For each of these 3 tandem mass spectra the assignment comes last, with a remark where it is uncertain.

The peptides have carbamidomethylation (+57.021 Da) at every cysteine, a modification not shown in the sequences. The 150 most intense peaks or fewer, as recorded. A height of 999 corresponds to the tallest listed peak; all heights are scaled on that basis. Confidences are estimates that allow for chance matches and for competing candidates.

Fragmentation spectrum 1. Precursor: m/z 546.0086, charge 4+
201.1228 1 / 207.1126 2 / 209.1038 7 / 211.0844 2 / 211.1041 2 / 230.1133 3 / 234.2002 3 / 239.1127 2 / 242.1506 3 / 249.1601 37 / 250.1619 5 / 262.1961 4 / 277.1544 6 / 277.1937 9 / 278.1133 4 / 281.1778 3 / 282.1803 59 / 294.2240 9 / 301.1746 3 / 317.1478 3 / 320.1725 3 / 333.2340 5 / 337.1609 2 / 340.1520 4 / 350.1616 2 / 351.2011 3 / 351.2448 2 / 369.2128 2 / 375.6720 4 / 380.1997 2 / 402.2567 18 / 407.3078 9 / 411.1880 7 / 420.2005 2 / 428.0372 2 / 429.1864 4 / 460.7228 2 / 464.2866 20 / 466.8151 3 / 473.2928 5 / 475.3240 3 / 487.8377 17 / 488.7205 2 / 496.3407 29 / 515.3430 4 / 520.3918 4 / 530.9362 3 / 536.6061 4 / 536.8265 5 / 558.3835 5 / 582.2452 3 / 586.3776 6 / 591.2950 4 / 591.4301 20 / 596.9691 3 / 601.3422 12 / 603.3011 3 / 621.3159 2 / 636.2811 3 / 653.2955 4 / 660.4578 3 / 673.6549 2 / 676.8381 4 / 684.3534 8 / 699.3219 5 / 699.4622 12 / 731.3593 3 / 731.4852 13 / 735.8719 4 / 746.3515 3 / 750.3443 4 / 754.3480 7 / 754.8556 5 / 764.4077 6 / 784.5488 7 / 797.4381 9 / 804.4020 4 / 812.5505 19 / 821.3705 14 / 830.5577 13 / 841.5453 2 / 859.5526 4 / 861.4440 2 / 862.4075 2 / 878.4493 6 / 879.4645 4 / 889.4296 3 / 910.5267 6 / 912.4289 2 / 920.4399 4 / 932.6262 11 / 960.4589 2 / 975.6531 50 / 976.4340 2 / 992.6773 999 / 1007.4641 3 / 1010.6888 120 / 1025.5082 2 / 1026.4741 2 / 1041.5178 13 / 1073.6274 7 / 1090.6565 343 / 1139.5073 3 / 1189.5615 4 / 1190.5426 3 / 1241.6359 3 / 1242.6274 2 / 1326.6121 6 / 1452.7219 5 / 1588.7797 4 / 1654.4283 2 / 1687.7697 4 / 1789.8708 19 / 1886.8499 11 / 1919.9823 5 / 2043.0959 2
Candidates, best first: unassigned
Precursor neutral mass: 2180.005 Da

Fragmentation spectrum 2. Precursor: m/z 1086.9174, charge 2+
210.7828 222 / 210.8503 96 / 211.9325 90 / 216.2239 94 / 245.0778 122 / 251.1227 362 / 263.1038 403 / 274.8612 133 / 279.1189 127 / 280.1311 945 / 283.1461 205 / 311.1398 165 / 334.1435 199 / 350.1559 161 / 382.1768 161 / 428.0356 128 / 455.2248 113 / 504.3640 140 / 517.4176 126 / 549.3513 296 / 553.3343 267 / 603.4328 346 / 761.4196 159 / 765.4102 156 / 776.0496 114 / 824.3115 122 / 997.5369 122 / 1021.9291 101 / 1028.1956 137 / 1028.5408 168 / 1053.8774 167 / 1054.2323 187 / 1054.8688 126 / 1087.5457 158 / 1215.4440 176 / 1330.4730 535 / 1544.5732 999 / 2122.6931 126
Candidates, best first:
#1 YFAESDEEEDDVDFAMFN (90%)
Modifications: none; Elemental formula: C95H125N19O38S; Error: +2.2 ppm; Precursor neutral mass: 2171.820 Da
Peak annotations:
245.0778,int(DE)
251.1227,int(MF-CO)
263.1038,y2-NH3
279.1189,int(MF)
280.1311,y2
283.1461,a2
311.1398,b2
334.1435,int(DFA)
350.1559,int(FAM)
382.1768,b3
824.3115,b7-H2O
1215.4440,b10
1330.4730,b11
1544.5732,b13

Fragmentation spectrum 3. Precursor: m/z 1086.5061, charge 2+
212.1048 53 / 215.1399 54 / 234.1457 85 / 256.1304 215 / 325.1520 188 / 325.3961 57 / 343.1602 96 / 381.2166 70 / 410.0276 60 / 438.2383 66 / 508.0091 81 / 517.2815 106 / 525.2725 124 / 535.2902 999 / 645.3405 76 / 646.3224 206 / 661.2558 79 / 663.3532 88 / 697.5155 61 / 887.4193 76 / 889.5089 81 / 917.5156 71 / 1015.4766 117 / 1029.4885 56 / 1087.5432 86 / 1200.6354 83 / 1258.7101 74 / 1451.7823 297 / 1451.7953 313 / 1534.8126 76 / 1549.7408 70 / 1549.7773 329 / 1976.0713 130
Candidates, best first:
#1 [+42.0106]-AAASVT[+79.9663]PPGS[+79.9663]LELLQPGFSK (75%)
#2 [+42.0106]-AAAS[+79.9663]VTPPGS[+79.9663]LELLQPGFSK (15%)
The site of the modification is ambiguous.
Precursor neutral mass: 2170.998 Da
Peak annotations (best match):
234.1457,y2
256.1304,b3
325.1520,b4-H2O
343.1602,b4
381.2166,y3
438.2383,y4
517.2815,y5-H2O
525.2725,b6-H3PO4
535.2902,y5
645.3405,y6-H2O
646.3224,y6-NH3
663.3532,y6
889.5089,y8
1451.7953,y14-H3PO4
1549.7773,y14

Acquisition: Derived from Homo sapiens. Digestion was done with trypsin. Which instrument? Q Exactive HF-X. The software merged each recognised isotope cluster into one peak at charge 1.